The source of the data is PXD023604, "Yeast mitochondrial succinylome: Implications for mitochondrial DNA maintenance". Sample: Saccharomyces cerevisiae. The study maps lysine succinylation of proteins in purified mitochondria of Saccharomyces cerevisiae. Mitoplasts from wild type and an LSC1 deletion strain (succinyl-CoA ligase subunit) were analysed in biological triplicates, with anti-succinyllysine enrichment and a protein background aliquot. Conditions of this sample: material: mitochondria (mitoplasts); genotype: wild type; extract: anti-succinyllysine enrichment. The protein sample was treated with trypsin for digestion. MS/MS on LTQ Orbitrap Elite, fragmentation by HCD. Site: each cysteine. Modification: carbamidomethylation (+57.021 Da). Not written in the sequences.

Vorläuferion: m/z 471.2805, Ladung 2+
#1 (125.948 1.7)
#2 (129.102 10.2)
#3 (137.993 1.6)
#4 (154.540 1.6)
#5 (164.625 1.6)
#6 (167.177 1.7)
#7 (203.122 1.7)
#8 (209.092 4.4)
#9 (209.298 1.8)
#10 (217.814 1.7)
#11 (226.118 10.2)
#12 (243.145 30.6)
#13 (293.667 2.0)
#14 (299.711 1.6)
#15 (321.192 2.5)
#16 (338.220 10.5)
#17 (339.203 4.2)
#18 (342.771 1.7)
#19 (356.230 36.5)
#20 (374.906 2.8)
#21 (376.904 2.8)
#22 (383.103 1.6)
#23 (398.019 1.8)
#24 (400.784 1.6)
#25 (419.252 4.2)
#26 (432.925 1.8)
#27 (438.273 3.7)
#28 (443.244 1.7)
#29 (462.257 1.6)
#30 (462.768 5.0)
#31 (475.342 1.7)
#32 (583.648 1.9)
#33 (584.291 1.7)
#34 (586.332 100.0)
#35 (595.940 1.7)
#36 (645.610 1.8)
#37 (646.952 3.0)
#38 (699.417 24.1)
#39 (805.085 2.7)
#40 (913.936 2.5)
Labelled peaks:
| m/z | ion |
|---|---|
| 586.332 | y5 |
| 293.667 | y5++ |
| 699.417 | y6 +I |
| 243.145 | b2 +NK |
| 356.230 | b3 +I |
| 226.118 | b2-NH3 |
| 338.220 | b3-H2O |
| 339.203 | b3-NH3 |
| 462.768 | p-NH3++ |
Candidate: NKIPVSQR
Estimated confidence: 40%
Observed mass: 940.546 Da